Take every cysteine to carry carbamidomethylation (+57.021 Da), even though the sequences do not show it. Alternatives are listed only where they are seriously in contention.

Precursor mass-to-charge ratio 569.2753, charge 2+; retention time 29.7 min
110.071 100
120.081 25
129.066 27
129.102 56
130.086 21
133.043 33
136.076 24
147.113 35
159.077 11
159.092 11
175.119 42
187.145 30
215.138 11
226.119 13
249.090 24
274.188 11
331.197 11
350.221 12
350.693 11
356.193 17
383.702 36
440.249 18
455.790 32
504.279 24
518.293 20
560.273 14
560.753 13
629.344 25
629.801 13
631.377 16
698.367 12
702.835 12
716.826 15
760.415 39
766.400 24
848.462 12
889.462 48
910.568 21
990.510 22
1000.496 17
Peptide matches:
  M[Oxidation]TEELETLR (99%)
Chemical formula: C46H80N12O19S | Calculated mass: 1136.5383 Da | Share of listed intensity explained: 24% | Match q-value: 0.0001 | Protein: Serine/threonine-protein kinase MRCK beta (Cdc42bpb, Q7TT50) | Residues: 842-850 | Neutral mass: 1136.536 Da | Stretches of unproven order: E6-L8
Annotation: 175.119 = y1; 518.293 = y4; 631.377 = y5; 760.415 = y6; 889.462 = y7; 990.510 = y8; 249.090 = b2; 560.273 = p-18^2

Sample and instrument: The study's record names Homo sapiens and Mus musculus. Recorded for this sample: strain: C57BL/6; material: cerebellum; genotype: Sacs knockout; extract: whole tissue lysate (8 M urea); method: Orbitrap Exploris 480. Enzymatic digestion was performed using trypsin. Fragmentation by HCD.